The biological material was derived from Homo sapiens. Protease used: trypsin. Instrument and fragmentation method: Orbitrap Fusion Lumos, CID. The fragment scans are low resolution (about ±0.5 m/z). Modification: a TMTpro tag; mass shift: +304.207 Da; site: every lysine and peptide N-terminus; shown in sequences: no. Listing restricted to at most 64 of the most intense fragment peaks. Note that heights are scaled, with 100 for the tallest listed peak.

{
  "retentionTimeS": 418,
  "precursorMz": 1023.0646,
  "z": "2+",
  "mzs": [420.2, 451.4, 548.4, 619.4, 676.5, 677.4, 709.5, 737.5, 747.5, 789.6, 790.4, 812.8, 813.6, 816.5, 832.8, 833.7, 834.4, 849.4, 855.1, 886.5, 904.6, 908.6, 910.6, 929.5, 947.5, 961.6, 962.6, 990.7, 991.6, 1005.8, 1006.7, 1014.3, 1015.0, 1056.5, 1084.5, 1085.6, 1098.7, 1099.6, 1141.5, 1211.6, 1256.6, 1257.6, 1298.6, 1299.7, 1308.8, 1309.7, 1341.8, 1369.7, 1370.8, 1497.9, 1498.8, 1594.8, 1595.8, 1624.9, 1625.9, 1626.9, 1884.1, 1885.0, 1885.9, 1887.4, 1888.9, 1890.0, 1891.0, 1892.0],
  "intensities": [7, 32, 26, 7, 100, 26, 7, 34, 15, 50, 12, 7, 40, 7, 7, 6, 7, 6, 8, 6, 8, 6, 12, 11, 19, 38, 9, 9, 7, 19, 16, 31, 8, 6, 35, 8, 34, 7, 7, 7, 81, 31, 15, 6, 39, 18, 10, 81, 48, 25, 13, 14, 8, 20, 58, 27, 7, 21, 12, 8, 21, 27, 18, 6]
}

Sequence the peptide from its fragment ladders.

The uncharged mass of the precursor at m/z 1023.0646 (2+) is 2044.115 Da.

y ions: C-terminus first, starting mass water plus a proton (19.018):
y1 451.4: +432.4 = K(+304.21)
y3 676.5: +225.1 = perhaps P + Q (order unknown)
y4 789.6: +113.1 = L/I
y5 904.6: +115.0 = D
y6 961.6: +57.0 = G
y7 1098.7: +137.1 = H
y8 1211.6: +112.9 = L/I
y9 1298.6: +87.0 = S
y11 1497.9: +199.3 = perhaps A + Q (order unknown)
The last y ion falls 547.2 short of MH+, which corresponds to perhaps D + Q, or E + N, or G + W, or R + S, after taking off the terminal +304.21 (order unknown)

In the b series, reading runs from the N-terminus and begins at a proton (1.007):
b2 548.4: +547.4 = perhaps D + Q, or E + N, or G + W, or R + S, after taking off the terminal +304.21 (order unknown)
b3 619.4: +71.0 = A
b4 747.5: +128.1 = Q
b5 834.4: +86.9 = S
b6 947.5: +113.1 = L/I
b7 1084.5: +137.0 = H
b8 1141.5: +57.0 = G
b9 1256.6: +115.1 = D
b10 1369.7: +113.1 = L/I
b12 1594.8: +225.1 = perhaps P + Q (order unknown)
What remains between the final b ion and the whole peptide (MH+, less water)? 432.3 = K(+304.21)

What the steps support is {547.4}AQSLHGDL{225.1}K; they leave the rest open. L stands for leucine or isoleucine, which have the same mass.

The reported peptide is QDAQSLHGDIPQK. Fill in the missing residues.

547.4 = [+304.2071]-QD (calculated 547.293)
225.1 = PQ (calculated 225.111)
Calculated mass 2044.120 Da; observed 2044.115 Da.

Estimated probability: 95%
Annotation: 451.4: y1+ | 548.4: b2+ | 619.4: b3+ | 676.5: y3+ | 677.4: y3+ iso1 | 747.5: b4+ | 789.6: y4+ | 790.4: y4+ iso1 | 816.5: b5-H2O+ | 834.4: b5+ | 886.5: y5-H2O+ | 904.6: y5+ | 929.5: b6-H2O+ | 947.5: b6+ | 961.6: y6+ | 962.6: y6+ iso1 | 1014.3: parent-H2O++ | 1056.5: a7+ | 1084.5: b7+ | 1085.6: b7+ iso1 | 1098.7: y7+ | 1099.6: y7+ iso1 | 1141.5: b8+ | 1211.6: y8+ | 1256.6: b9+ | 1257.6: b9+ iso1 | 1298.6: y9+ | 1299.7: y9+ iso1 | 1341.8: a10+ | 1369.7: b10+ | 1370.8: b10+ iso1 | 1497.9: y11+ | 1498.8: y11+ iso1 | 1594.8: b12+ | 1595.8: b12+ iso1